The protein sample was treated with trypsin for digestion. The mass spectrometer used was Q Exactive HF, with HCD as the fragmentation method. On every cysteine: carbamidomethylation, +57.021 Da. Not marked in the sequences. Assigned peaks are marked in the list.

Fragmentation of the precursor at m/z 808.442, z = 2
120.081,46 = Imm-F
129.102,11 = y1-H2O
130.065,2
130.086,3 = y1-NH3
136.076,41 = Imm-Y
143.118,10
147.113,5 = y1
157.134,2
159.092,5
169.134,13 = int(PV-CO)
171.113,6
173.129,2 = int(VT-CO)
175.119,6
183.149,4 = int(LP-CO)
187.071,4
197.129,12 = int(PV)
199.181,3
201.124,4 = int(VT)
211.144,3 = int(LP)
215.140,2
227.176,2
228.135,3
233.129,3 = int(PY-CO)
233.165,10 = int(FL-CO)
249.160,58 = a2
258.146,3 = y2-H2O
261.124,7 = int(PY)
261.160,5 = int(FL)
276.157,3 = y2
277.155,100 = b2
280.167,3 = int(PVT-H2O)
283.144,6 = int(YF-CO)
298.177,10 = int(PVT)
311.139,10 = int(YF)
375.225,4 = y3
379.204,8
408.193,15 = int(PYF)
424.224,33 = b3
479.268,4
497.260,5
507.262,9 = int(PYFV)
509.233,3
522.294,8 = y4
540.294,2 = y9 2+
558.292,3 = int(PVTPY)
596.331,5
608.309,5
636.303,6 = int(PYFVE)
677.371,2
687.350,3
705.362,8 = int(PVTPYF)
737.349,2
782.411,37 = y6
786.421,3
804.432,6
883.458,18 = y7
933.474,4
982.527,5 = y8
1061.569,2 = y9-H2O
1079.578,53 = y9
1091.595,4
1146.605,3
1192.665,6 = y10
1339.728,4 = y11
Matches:
1. IYFLPVTPYFVEK: 99%
Calculated mass: 1614.8698 Da | Intensity explained: 85% | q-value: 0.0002 | Order taken from the database: I1-Y2, P8-Y9